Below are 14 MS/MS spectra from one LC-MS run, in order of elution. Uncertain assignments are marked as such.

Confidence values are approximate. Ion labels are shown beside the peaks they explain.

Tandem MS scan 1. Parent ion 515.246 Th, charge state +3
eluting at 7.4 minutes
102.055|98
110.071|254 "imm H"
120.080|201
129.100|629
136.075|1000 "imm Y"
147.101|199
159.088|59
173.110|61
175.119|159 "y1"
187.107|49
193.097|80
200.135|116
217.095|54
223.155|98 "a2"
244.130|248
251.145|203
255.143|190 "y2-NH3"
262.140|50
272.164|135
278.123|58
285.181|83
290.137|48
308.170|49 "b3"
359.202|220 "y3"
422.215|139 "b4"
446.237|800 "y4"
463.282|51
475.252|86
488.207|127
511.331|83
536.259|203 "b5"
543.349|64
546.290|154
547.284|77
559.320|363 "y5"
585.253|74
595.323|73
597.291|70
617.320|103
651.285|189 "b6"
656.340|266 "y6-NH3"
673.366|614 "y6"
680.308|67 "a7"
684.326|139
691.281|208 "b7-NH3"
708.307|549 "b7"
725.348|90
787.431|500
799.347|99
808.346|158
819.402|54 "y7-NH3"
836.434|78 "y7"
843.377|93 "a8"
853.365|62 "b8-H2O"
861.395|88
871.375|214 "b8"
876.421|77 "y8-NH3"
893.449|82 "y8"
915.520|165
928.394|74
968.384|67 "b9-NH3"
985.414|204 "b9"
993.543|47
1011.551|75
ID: HLGNNDGYNLSSPR (0.99)

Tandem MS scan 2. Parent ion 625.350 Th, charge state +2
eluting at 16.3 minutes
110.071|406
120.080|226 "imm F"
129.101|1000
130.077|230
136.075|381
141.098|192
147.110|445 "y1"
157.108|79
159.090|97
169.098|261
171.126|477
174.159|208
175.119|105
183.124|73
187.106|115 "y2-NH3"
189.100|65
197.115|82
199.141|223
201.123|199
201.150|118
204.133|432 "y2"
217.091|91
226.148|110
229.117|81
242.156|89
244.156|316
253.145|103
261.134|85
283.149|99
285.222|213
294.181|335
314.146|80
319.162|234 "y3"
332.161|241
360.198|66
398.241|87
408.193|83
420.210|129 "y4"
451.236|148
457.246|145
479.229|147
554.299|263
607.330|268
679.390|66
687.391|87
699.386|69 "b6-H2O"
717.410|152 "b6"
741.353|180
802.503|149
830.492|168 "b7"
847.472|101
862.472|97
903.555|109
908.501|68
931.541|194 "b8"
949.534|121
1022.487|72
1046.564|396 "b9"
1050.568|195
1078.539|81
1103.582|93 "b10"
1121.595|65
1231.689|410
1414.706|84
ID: RFVNVTLTN[+0.9840]GK (0.99)

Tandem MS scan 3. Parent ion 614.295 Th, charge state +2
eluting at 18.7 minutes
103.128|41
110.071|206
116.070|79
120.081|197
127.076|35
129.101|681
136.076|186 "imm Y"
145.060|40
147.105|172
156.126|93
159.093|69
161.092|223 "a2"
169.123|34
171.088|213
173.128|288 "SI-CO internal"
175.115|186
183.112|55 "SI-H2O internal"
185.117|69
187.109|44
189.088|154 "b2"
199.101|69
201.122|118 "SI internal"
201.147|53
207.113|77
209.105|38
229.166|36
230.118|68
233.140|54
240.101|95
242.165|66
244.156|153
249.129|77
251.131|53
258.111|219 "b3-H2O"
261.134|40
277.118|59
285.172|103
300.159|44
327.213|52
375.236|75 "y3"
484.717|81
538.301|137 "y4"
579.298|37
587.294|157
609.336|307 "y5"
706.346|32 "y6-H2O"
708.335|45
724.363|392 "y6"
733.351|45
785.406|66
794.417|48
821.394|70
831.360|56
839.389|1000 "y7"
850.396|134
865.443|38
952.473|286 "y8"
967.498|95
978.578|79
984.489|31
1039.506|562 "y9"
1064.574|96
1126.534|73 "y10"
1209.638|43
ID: TSSIDDAYSLR (0.99)

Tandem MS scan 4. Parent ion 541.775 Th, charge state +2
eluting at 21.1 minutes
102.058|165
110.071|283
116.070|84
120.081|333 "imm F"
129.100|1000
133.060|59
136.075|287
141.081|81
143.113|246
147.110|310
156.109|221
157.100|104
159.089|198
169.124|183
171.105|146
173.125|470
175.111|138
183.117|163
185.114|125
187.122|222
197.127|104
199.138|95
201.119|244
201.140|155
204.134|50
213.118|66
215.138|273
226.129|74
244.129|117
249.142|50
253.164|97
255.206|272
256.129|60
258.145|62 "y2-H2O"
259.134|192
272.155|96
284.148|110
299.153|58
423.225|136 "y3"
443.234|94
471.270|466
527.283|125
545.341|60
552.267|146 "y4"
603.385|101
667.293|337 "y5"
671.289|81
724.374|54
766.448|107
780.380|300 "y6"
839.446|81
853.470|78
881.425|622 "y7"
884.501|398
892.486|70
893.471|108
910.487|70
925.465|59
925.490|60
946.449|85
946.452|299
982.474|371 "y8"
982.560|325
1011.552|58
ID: VTTLDEFEK isolated at M+1 (0.99)

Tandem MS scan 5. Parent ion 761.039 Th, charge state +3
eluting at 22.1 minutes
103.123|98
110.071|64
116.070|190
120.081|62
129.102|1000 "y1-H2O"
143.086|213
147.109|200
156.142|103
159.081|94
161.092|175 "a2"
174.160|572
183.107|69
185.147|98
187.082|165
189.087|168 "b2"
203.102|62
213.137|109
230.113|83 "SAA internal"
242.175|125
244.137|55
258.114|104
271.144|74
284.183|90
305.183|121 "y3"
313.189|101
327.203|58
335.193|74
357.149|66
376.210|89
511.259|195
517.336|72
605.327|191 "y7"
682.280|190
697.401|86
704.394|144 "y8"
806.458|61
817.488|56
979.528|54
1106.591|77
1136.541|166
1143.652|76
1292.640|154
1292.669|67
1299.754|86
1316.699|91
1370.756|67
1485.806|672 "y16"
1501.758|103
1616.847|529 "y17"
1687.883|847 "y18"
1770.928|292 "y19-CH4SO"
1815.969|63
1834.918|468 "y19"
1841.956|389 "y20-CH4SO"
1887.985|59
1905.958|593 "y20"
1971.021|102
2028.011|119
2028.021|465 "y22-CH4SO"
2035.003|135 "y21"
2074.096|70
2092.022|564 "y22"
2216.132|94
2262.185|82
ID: STGEAM[+15.9949]AMGERPSAALVSAAASAK isolated at M+1 (0.95)

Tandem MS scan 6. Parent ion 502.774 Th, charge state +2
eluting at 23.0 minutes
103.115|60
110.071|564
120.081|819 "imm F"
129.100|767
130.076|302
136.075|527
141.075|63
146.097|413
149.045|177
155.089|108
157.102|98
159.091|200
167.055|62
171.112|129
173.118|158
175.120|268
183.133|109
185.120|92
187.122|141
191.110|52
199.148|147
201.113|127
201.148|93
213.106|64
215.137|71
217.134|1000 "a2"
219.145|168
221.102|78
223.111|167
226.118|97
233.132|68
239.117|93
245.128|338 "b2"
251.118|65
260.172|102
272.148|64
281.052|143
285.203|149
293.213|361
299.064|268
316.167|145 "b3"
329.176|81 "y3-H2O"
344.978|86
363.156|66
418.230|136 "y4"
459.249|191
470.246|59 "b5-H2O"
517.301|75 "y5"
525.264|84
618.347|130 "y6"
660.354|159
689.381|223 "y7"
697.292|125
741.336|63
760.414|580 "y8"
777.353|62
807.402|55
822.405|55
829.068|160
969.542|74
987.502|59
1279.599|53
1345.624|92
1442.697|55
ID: [+26.0157]-AFAATVAEAK (0.75); something else (0.25)

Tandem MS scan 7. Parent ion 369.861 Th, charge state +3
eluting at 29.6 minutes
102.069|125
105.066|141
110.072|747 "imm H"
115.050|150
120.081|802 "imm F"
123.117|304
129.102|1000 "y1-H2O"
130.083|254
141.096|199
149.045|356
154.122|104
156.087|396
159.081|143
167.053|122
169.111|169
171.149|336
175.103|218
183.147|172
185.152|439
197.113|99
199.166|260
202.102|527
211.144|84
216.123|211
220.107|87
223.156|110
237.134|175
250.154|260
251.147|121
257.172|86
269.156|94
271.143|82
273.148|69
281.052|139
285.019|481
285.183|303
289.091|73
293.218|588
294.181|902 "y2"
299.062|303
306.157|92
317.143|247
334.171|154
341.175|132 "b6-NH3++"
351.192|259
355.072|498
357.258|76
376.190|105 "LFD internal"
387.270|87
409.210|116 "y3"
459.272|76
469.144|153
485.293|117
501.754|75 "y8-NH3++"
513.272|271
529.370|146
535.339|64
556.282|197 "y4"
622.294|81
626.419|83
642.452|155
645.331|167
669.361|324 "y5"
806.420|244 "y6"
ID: SNVHLFDFK isolated at M+1 (0.99)

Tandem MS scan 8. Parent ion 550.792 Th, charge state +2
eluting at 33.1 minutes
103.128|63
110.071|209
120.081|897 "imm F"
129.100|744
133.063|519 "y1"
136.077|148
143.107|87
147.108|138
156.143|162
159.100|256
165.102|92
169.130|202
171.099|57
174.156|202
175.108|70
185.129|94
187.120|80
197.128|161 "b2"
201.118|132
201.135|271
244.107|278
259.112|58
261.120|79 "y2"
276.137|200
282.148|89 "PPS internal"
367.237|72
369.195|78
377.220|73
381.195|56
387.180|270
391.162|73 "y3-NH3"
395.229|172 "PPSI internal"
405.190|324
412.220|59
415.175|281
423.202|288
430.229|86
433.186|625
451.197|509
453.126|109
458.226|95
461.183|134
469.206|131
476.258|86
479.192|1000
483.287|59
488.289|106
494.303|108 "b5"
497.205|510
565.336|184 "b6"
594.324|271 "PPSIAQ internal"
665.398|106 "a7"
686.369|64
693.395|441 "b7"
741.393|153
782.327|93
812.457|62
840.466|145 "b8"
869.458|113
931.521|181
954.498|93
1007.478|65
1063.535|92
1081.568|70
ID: VPPSIAQFQN (0.99)

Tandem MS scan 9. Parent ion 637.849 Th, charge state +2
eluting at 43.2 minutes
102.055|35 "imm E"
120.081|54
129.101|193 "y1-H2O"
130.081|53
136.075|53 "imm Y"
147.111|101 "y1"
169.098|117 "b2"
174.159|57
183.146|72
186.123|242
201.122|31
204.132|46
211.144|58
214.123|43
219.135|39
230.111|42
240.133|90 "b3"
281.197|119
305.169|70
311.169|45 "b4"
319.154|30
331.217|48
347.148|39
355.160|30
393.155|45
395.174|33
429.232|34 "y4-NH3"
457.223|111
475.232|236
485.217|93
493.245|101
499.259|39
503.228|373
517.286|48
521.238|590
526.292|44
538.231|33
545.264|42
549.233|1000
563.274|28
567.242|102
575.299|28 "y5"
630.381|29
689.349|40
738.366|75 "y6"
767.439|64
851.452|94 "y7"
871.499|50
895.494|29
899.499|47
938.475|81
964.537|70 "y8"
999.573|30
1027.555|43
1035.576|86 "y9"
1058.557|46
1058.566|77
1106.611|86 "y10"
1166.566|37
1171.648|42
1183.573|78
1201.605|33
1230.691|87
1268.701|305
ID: APAALLYEDALK (0.90)

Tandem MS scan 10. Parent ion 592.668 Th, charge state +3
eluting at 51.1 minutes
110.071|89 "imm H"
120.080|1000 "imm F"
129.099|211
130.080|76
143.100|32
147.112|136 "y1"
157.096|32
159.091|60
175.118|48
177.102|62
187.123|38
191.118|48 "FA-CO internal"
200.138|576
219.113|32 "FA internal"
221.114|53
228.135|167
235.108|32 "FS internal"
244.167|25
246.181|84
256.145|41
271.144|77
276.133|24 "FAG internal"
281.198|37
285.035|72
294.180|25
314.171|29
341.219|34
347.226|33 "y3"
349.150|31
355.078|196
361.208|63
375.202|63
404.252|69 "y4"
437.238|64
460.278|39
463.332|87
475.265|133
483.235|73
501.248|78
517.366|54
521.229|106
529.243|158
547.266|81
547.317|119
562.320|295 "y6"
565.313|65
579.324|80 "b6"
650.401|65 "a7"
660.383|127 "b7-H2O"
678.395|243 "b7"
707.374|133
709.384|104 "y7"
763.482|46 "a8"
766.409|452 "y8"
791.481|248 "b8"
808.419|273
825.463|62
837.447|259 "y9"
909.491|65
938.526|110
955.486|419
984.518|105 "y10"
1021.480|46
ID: LGAIHSVIFAGFSAGSLK isolated at M+1 (0.99)

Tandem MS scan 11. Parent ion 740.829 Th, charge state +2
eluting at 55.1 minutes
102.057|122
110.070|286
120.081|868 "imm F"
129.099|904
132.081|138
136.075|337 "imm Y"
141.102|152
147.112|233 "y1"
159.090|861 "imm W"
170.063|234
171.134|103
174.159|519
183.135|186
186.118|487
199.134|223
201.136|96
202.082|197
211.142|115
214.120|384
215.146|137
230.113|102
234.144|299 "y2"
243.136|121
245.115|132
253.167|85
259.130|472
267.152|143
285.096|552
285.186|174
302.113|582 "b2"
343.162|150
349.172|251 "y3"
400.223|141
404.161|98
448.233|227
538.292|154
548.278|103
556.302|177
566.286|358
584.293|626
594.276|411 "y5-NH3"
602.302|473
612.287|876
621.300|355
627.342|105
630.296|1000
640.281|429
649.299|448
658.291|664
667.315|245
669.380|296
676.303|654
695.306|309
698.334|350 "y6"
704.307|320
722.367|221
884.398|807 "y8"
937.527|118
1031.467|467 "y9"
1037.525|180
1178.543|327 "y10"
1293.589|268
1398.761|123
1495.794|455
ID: WDFFGESYVDSK isolated at M+1 (0.99)

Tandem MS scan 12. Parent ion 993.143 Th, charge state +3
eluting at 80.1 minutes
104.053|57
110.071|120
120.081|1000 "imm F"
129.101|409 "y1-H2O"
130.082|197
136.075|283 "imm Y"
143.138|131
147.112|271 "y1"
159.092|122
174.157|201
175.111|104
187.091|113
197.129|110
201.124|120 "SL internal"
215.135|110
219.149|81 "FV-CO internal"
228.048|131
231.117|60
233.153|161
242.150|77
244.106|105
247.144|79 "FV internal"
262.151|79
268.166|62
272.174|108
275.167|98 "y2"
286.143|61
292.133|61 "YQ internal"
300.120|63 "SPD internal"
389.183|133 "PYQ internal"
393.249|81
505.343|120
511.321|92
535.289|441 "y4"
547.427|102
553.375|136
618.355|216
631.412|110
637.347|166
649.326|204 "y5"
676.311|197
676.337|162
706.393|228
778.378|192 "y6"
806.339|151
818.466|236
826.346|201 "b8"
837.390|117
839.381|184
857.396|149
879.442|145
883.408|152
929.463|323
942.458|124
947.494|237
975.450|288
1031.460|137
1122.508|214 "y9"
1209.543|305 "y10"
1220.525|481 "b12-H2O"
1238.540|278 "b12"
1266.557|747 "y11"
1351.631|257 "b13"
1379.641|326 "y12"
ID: QFSGFDGSPDSLLFVLGSTNEENPYQK isolated at M+1 (0.90)

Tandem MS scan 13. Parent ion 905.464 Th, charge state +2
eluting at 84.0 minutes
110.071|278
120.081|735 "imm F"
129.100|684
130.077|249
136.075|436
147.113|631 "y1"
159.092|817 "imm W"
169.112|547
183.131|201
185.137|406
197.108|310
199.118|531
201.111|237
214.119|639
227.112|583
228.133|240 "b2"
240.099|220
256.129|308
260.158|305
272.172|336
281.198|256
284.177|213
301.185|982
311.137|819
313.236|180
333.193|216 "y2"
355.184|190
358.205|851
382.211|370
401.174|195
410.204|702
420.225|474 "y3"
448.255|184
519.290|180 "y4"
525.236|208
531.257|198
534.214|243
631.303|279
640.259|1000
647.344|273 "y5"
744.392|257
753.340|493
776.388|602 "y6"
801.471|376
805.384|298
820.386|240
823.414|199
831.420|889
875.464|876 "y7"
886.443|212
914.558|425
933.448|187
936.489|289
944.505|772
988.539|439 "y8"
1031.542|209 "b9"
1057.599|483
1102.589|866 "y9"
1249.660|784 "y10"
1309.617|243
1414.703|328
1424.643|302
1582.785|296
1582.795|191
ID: LNGSWFNIVEQVSWK isolated at M+3 (0.75); LN[+0.9840]GSWFNIVEQVSWK isolated at M+2 (0.20)
Either deamidation, or the instrument picked a heavier isotope.

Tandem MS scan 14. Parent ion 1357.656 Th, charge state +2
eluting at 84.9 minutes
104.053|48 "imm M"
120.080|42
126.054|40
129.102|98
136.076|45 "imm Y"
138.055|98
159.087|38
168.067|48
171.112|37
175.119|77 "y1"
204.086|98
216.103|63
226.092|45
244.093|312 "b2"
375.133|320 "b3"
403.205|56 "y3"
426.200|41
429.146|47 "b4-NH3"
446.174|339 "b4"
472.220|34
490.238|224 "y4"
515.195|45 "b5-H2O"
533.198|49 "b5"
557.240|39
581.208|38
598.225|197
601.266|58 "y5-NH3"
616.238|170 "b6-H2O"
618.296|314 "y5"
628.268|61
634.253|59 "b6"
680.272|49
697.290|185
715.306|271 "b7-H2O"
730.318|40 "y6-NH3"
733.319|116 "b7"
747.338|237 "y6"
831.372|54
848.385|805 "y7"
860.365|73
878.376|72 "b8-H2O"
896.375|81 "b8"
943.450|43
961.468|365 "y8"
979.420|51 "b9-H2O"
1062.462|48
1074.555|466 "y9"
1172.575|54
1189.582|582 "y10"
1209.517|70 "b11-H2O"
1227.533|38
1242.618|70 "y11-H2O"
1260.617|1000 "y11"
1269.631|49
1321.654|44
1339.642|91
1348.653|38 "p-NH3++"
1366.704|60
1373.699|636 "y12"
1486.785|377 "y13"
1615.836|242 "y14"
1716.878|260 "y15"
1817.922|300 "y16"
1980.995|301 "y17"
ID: NEMASTVYTTELLADLITEQSNNR isolated at M+1 (0.99)

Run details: The peptides come from proteins digested with trypsin.